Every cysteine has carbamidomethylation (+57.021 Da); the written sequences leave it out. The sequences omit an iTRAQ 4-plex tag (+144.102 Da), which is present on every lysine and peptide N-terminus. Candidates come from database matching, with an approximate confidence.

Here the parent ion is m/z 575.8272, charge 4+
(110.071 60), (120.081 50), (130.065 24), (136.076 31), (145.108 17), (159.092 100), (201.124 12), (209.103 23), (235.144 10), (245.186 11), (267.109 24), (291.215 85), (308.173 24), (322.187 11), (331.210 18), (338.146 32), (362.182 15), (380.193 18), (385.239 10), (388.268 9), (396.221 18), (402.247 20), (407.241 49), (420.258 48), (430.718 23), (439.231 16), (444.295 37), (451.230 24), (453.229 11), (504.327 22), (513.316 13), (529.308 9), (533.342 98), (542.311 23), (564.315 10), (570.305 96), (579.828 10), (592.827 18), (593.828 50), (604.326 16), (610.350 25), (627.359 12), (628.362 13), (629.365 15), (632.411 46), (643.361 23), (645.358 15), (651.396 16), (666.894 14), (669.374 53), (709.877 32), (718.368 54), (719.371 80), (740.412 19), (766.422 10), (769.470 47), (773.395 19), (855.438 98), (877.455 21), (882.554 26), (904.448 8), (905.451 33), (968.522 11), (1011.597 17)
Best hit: YVYVADILAHEIHVLEK [almost certain, 99%]
Modified residues: only the fixed ones
Elemental formula: C103[13C]6H170N24[15N]2O28
Calculated monoisotopic mass: 2299.2820 Da
Mass error: -1.0 ppm
Cleavages seen: 15 of 16
Protein match: Serum paraoxonase/arylesterase 2 (Pon2, Q62086)
Residues: 233-249
Observed mass: 2299.280 Da
Order not shown by the fragments: A9-H10
Peak annotations:
110.071	Imm-H
136.076	Imm-Y
145.108	tag ion
209.103	internal AH
267.109	internal HE
291.215	y1
308.173	b1
322.187	internal LAH
338.146	internal AHE
362.182	internal HEI-H2O
380.193	internal HEI
385.239	y5++
402.247	y2-H2O
407.241	b2
420.258	y2
451.230	internal LAHE
533.342	y3
542.311	a3
570.305	b3
610.350	y9++
632.411	y4
645.358	b10++
666.894	y10++
669.374	b4
709.877	b11++
740.412	b5
766.422	b12++
769.470	y5
855.438	b6
882.554	y6
968.522	b7
1011.597	y7

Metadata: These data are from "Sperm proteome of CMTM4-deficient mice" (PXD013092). Sample: Mus musculus. The sample: material: sperm; itraq mix: Cmtm4 knockout and wild type. The proteins had been digested by trypsin. MS/MS acquired on Q Exactive.